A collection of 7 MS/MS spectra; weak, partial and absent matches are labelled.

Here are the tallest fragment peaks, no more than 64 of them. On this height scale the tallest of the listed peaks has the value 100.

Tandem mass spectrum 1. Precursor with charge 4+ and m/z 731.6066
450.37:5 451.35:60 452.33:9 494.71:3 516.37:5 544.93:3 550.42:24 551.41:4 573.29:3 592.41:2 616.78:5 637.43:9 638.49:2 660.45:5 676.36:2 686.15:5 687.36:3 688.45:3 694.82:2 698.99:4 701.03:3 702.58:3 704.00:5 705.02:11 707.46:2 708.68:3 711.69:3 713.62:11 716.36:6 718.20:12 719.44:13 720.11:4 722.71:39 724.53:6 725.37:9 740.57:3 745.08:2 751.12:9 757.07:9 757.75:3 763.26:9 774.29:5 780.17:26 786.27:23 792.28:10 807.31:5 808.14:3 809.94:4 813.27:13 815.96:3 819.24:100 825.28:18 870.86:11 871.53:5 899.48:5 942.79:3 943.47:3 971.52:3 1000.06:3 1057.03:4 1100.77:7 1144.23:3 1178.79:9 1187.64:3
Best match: (+304.21)-HSSGGGSR(+0.98)GGSSSGGGYGSGGGGSSSVK(+304.21) (0.40)
Peak identities: 451.35 y1, 452.33 y1 13C, 550.42 y2, 551.41 y2 13C, 637.43 y3, 638.49 y3 13C, 705.02 b23^3, 724.53 y4, 763.26 b25^3, 792.28 b26^3, 819.24 b27-H2O^3, 825.28 b27^3, 870.86 b17^2, 899.48 b18^2, 971.52 b20^2, 1000.06 b21^2, 1057.03 b23^2, 1178.79 b26-H2O^2, 1187.64 b26^2

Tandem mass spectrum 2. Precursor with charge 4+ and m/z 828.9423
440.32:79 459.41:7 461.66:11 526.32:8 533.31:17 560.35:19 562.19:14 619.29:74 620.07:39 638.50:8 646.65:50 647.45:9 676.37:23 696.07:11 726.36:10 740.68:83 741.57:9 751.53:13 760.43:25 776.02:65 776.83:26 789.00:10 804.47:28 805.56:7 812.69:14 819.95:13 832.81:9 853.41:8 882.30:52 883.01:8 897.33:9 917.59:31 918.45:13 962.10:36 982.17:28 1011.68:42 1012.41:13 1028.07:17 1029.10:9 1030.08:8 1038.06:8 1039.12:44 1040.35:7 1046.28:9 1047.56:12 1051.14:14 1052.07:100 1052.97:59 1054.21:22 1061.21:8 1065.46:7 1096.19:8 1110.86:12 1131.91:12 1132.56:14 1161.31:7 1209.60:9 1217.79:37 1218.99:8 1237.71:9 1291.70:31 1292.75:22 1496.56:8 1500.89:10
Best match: (+304.21)-K(+304.21)GQEADLEAGGEEVPEAN(+0.98)GSAGK(+304.21)R (0.98)
Peak identities: 440.32 y6^2, 461.66 b3^2, 526.32 b4^2, 533.31 y8^2, 562.19 b5^2, 619.29 b6^2, 696.07 y11^2, 740.68 b8^2, 751.53 y12-H2O^2, 760.43 y12^2, 776.02 b9^2, 804.47 b10^2 or y5-H2O, 832.81 b11^2, 853.41 y14^2, 882.30 y15^2, 897.33 b12^2, 917.59 y16^2, 962.10 b13^2, 982.17 y17^2, 1011.68 b14^2, 1047.56 y8-H2O, 1051.14 b15-H2O^2, 1065.46 y8, 1096.19 y19^2, 1131.91 y20^2, 1217.79 b18^2, 1237.71 b6, 1291.70 y10, 1292.75 y10 13C

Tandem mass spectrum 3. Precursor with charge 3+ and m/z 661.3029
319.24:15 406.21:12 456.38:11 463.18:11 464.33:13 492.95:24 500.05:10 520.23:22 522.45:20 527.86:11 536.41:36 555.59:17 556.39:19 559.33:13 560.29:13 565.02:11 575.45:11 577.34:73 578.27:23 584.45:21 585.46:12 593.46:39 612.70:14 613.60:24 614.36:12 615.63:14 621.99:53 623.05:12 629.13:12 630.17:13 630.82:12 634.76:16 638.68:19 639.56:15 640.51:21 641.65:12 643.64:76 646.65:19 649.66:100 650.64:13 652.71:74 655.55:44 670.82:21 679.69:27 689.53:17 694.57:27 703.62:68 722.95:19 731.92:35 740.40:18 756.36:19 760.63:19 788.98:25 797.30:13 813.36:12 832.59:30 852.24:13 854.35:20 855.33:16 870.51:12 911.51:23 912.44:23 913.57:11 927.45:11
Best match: (+304.21)-SGGSYGGGGSGGGYGGGSGSR (0.99)
Peak identities: 319.24 y3, 406.21 y4, 456.38 y11^2, 463.18 y5, 500.05 y12^2, 520.23 y6, 536.41 b10^2, 559.33 y7-H2O, 565.02 b11^2, 577.34 y7, 578.27 y7 13C, 593.46 b4 or b12^2, 621.99 b13^2, 655.55 precursor-H2O^3, 703.62 b14^2, 731.92 b15^2, 740.40 y8, 756.36 b5, 760.63 b16^2, 788.98 b17^2, 797.30 y9, 813.36 b6, 832.59 b18^2, 854.35 y10, 870.51 b7, 911.51 y11, 927.45 b8

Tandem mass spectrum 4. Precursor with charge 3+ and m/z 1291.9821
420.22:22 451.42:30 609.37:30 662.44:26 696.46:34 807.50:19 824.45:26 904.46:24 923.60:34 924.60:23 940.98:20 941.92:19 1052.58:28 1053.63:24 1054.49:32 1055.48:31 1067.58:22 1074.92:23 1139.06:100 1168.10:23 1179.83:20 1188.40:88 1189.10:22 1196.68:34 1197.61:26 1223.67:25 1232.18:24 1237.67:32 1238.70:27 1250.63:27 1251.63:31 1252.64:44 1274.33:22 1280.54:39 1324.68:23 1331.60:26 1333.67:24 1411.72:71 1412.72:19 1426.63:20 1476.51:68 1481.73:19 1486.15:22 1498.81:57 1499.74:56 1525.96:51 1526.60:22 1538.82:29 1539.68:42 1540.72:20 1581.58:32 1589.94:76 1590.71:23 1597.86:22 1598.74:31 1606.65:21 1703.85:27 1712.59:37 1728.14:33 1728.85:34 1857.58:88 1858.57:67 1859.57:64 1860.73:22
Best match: (+304.21)-DIENQYETQ(+0.98)ITQIEHEVSSSGQEVQSSAK(+304.21) (0.75); or (+304.21)-DIEN(+0.98)QYETQITQIEHEVSSSGQEVQSSAK(+304.21) (0.10); or (+304.21)-DIENQYETQITQ(+0.98)IEHEVSSSGQEVQSSAK(+304.21) (0.05)
Peak identities, assuming the first: 420.22 b1, 451.42 y1, 609.37 y3, 662.44 b3, 696.46 y4, 807.50 y5-NH3, 824.45 y5, 904.46 b5, 923.60 y6, 924.60 y6 13C, 1052.58 y7, 1067.58 b6, 1074.92 b15^2, 1139.06 b16^2, 1168.10 y19^2, 1179.83 b17-H2O^2, 1188.40 b17^2, 1196.68 b7, 1197.61 b7 13C, 1232.18 b18^2, 1237.67 y9, 1238.70 y9 13C, 1324.68 y10, 1411.72 y11, 1412.72 y11 13C, 1426.63 b9, 1476.51 b23^2, 1481.73 y12-NH3, 1486.15 y24^2, 1498.81 y12, 1499.74 y12 13C, 1525.96 b24^2, 1539.68 b10, 1540.72 b10 13C, 1589.94 b25^2, 1597.86 y13, 1606.65 y26^2, 1712.59 b28^2, 1728.14 y28^2

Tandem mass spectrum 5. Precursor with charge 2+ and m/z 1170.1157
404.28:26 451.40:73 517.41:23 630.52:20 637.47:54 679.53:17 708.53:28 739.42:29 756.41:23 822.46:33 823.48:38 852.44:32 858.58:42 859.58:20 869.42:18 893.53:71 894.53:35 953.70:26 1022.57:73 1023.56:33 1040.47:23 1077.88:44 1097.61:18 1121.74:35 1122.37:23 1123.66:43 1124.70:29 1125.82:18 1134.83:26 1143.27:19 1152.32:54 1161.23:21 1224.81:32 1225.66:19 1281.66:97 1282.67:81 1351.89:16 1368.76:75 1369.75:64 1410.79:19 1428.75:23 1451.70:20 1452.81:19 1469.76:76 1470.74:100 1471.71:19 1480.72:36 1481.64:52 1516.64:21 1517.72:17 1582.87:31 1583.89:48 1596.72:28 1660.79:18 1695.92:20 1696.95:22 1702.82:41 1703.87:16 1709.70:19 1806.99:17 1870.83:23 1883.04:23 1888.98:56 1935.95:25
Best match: (+304.21)-VILLDGSEYTC(+45.99)DVEK(+304.21) picked at isotope +1 (0.45)
Peak identities: 404.28 b1, 451.40 y1, 517.41 b2, 630.52 b3, 679.53 y3, 858.58 b5, 859.58 b5 13C, 1480.72 y10

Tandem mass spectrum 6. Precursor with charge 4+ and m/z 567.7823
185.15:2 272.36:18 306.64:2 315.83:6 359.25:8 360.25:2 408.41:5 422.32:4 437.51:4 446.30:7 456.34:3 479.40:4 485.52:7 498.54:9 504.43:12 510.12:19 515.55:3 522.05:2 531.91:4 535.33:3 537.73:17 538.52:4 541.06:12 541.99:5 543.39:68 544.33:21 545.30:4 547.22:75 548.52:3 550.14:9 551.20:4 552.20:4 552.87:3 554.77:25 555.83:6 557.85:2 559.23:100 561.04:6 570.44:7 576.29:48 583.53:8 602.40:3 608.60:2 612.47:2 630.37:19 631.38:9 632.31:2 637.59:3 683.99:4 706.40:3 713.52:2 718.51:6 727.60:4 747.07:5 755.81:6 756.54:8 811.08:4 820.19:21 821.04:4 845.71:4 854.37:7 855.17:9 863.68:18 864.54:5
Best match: none found

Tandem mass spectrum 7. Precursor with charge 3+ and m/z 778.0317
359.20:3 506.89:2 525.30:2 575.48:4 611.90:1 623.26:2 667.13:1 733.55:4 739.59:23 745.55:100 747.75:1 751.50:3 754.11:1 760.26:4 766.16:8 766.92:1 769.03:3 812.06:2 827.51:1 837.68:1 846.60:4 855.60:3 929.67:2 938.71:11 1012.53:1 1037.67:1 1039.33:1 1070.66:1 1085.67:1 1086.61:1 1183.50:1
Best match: (+304.21)-QSLGHGQHGSGSGQSPS(+79.97)PSR (0.75); or (+304.21)-QSLGHGQHGSGSGQS(+79.97)PSPSR (0.05)
Peak identities, assuming the first: 359.20 y3, 525.30 y5-H3PO4, 575.48 b8^2, 623.26 y5, 739.59 b13-NH3^2, 745.55 precursor-H3PO4^3, 812.06 b14^2, 827.51 b5, 846.60 b15-H2O^2, 855.60 b15^2, 938.71 b17-H3PO4^2, 1012.53 b7, 1183.50 y12

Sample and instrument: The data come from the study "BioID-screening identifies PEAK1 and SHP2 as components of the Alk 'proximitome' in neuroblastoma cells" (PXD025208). The biological material was derived from Homo sapiens. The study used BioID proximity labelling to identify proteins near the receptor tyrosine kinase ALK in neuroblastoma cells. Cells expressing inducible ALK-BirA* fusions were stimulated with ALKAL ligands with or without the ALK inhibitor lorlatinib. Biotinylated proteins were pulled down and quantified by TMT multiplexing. Sample details: strain: neuroblastoma cell line expressing inducible ALK-BirA*; material: cells; extract: streptavidin pull-down of biotinylated proteins. Digestion of the proteins employed trypsin. Instrument: Orbitrap Fusion Lumos; fragmentation: CID. Fragments were measured at unit resolution, so match them within 0.5 m/z.